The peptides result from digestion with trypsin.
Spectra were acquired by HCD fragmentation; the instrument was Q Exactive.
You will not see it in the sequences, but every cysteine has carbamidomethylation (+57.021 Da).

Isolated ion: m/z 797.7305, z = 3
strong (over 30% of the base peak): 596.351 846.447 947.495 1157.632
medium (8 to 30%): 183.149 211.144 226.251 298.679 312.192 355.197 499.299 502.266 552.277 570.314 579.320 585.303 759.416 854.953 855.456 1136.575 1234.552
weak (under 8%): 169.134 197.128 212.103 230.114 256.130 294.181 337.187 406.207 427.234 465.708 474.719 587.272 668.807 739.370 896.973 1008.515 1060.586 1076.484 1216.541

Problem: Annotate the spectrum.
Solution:
169.134  int(PV-CO)
183.149  int(PL-CO)
197.128  int(PV)
211.144  int(PL)
212.103  int(PN)
230.114  int(QT)
256.130  b3
294.181  int(PLT-H2O)
298.679  y5++
312.192  int(PLT)
337.187  b4-H2O
355.197  b4
499.299  y4
502.266  b5
552.277  int(PPQTQ)
570.314  y10-H2O++
579.320  y10++
585.303  b6-H3PO4
596.351  y5
759.416  y6
846.447  y7
854.953  y15++
855.456  y15++ M+1
947.495  y8
1008.515  b10-H3PO4
1060.586  y9
1136.575  b11-H3PO4
1157.632  y10
1216.541  b11-H2O
1234.552  b11

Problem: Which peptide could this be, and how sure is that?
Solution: SAPVFT(+79.97)PPQTQPLTSYPPNLR (98%)

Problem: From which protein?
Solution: TOM1-like protein 9 (TOL9, Q8L860), residues 144 to 164 (shared; other genes: 2).

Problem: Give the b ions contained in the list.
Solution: b3, b4, b5 and b11.